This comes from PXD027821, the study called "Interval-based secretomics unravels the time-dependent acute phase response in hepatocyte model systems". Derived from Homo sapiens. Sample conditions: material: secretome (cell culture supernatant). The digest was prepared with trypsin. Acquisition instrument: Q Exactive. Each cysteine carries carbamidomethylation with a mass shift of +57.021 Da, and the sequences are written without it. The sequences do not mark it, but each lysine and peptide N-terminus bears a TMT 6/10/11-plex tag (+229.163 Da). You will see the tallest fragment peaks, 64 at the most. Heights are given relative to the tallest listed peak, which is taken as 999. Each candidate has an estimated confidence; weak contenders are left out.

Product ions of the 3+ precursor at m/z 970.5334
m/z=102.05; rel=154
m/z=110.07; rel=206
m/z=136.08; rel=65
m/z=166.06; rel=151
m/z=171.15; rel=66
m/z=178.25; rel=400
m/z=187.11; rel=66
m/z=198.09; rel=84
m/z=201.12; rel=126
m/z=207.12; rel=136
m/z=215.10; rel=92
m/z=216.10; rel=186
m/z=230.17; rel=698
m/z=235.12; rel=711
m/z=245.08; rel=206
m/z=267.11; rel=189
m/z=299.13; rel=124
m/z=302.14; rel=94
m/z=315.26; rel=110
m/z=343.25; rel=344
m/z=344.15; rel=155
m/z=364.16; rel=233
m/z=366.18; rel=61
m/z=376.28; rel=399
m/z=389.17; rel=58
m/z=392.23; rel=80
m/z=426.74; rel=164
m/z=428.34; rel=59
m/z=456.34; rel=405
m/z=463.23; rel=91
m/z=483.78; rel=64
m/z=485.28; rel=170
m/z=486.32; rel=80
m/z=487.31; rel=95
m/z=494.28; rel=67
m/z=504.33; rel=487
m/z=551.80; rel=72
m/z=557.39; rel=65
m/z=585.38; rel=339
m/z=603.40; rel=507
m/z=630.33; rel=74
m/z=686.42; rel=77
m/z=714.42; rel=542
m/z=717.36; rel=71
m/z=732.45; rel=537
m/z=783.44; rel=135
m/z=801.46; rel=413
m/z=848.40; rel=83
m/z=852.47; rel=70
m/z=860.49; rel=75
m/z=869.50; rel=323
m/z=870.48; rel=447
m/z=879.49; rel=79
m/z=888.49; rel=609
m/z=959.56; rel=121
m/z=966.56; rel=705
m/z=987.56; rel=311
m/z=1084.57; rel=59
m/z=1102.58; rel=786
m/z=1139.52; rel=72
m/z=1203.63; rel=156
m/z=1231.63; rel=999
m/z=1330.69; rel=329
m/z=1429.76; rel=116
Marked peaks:
y1 376.28
y2 504.33
y3 603.40
y4 732.45
y5 869.50
y6 966.56
y6(2+) 483.78
b1 343.25
b2 456.34
b3 585.38
b4 714.42
b5 801.46
b6 888.49
b7 987.56
b8 1102.58
b9 1231.63
b10 1330.69
b11 1429.76
b20(2+) 1203.63
y2-H2O 486.32
y2-NH3 487.31
y5-NH3 852.47
b5-H2O 783.44
b6-H2O 870.48
b8-H2O 1084.57
a1 315.26
a2 428.34
a3 557.39
a4 686.42
a6 860.49
a7 959.56
int SV 187.11
int TN-H2O 198.09
int VT 201.12
int PH-CO 207.12
int VD 215.10
int TN 216.10
int PH 235.12
int DE 245.08
int HE 267.11
int SVD 302.14
int VDE 344.15
int PHE 364.16
int HEV 366.18
int SSVD 389.17
int VPHE 463.23
immonium E 102.05
immonium H 110.07
whole tag 230.17
Leading candidate: LIEESSVDEVVVTNTVPHEVQK
Confidence: high
Competing matches: nothing close
Formula: C122[13C]8H215N29[15N]2O43
Theoretical neutral mass: 2908.5799 Da
Precursor mass error: -0.5 ppm
Matched intensity: 88%
Cleavages seen: 17 of 21
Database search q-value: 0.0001
Protein: Phosphoribosyl pyrophosphate synthase-associated protein 1 (PRPSAP1, Q14558)
Protein positions: 296-317
Order taken from the database: V12-V16